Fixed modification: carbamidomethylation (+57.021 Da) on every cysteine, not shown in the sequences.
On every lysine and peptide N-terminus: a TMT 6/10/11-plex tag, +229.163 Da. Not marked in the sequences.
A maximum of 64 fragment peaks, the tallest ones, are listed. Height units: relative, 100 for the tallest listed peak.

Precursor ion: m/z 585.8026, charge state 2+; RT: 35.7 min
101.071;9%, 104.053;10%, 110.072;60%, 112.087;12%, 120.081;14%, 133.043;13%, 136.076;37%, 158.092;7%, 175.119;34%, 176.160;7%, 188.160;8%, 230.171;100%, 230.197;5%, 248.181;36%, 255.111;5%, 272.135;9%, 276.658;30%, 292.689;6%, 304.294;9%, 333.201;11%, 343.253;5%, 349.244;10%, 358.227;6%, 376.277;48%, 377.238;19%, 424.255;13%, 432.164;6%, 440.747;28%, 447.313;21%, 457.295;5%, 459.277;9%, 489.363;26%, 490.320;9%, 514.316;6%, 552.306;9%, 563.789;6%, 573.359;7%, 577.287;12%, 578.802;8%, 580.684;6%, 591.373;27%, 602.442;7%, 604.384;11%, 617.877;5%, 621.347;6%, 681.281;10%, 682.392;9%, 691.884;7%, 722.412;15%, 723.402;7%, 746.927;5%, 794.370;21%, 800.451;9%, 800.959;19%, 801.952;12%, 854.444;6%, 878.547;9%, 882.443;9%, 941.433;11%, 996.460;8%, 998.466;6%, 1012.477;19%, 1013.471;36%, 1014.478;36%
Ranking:
#1 FLTMCNR, 0.99
Calculated mass: 1169.5888 Da
Error: +1.6 ppm
Bond coverage: 6 of 6
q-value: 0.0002
From protein: FAS-associated factor 1 (Faf1, Q924K2)
Order not fixed by the main ion series: none
Identified fragments:
intact tag	230.171
y1	175.119
b3	591.373
y6	794.370
b1	377.238
b4	722.412
imm. F	120.081
imm. C(cam)	133.043
imm. R-17	112.087
precursor-17^2	577.287
a1	349.244
y5	681.281
imm. M	104.053
b2	490.320
y2-17	272.135
b5	882.443
y1-17	158.092
b3-18	573.359
y3-17	432.164
a5	854.444

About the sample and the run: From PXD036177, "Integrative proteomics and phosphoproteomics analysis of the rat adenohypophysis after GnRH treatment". Material from Rattus norvegicus was analysed. Recorded for this sample: material: adenohypophysis; multiplexed conditions: negative control and GnRH (gonadorelin) treated. Proteolytic enzyme: trypsin. Fragmentation was carried out by HCD, with Q Exactive HF as the instrument.